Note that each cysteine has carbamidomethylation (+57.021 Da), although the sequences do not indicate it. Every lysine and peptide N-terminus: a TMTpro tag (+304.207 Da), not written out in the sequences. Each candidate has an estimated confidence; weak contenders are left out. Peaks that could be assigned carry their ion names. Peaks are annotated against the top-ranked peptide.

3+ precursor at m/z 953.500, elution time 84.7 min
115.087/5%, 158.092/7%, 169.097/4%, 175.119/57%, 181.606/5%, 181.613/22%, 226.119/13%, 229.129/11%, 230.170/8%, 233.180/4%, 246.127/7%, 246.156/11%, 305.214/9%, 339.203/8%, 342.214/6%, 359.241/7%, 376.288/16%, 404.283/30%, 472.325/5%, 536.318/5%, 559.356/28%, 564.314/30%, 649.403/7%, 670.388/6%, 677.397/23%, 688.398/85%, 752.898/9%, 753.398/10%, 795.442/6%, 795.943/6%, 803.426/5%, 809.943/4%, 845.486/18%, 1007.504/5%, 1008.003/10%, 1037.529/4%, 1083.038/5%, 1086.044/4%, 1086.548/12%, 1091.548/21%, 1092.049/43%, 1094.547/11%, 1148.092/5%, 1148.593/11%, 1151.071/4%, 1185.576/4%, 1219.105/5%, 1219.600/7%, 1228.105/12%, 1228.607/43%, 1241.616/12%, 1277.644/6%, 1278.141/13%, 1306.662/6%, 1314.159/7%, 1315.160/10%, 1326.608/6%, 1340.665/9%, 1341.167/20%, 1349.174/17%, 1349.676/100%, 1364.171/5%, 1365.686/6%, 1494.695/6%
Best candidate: unidentified
Measured neutral mass: 2857.478 Da

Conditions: The analysed material came from Homo sapiens. Experimental condition: material: Merkel cell carcinoma cells. Proteins were subjected to digestion with trypsin. MS/MS on Orbitrap Eclipse, fragmentation by HCD.